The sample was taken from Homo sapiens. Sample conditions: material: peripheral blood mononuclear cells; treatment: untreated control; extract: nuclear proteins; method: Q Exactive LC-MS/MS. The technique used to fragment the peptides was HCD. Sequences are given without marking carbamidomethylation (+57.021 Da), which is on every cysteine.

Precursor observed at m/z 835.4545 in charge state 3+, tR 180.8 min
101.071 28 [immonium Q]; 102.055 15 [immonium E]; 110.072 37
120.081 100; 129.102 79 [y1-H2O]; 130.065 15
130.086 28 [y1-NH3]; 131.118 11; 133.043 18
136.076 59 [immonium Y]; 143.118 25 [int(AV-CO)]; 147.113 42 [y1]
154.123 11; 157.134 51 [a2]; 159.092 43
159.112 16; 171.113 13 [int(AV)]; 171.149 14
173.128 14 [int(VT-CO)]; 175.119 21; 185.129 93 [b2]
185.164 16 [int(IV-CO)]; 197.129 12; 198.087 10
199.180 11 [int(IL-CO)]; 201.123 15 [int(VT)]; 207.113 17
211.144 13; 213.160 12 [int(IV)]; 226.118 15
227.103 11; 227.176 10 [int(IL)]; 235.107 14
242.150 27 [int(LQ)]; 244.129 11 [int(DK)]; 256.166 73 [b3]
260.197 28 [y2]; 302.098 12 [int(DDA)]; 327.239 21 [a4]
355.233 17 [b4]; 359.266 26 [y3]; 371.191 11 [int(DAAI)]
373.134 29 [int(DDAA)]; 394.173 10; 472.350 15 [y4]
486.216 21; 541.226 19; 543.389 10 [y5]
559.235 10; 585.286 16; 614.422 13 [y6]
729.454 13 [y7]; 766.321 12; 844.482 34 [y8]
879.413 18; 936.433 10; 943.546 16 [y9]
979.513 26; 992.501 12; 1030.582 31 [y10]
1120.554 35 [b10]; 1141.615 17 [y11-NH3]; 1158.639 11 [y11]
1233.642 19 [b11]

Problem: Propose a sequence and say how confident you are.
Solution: LAAVTEDKYEILQSVDDAAIVIK (almost certain)

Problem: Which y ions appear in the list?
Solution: y1, y2, y3, y4, y5, y6, y7, y8, y9, y10 and y11.